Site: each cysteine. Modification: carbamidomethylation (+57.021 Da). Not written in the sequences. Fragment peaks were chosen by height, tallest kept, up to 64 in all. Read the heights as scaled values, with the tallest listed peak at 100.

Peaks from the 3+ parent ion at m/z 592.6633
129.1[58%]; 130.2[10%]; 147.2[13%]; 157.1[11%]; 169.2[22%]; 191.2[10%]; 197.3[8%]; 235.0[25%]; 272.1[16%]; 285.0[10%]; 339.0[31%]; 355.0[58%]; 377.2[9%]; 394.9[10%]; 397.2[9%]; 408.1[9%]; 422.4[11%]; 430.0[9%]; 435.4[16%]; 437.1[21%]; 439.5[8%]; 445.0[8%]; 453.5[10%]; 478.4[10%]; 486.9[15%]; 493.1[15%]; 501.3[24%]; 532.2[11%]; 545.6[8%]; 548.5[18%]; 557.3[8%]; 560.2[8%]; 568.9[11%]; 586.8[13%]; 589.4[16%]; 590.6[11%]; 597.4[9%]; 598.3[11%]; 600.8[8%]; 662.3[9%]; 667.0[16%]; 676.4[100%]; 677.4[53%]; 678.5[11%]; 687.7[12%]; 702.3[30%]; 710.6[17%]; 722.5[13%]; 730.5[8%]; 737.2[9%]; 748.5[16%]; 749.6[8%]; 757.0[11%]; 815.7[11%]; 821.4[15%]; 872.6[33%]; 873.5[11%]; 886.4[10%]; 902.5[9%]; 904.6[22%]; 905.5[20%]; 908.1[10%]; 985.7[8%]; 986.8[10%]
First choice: GVSLPHTVLPVPAMTEK - 0.99
Mods: none | Theoretical neutral mass: 1774.9651 Da | Error: +1.6 ppm | Explained intensity: 41% | Bonds covered: 9 of 16 | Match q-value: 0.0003 | From protein: Pyruvate kinase (pyk, A0A1S1P7P5) | Residues: 158-174 | Neutral mass: 1774.968 Da
Peak labels: a2 or y1-18 (129.1), y1 (147.2), b2 (157.1), y6^2 (339.0), y3 (377.2), y8^2 (437.1), b10^2 (501.3), y12^2 (662.3), y6 (676.4), y6 iso1 (677.4), y13^2 (710.6), b16^2 (815.7), y8 (872.6), y8 iso1 (873.5), b9 (904.6), y9 (985.7)

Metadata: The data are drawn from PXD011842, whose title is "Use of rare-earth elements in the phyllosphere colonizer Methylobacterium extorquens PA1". The sample is from Methylorubrum extorquens PA1. Sample conditions: strain: PA1; material: bacterial cells. Protein cleavage by trypsin. Fragmentation by HCD; spectra measured on Orbitrap Fusion. Fragments were measured at unit resolution, so match them within 0.5 m/z.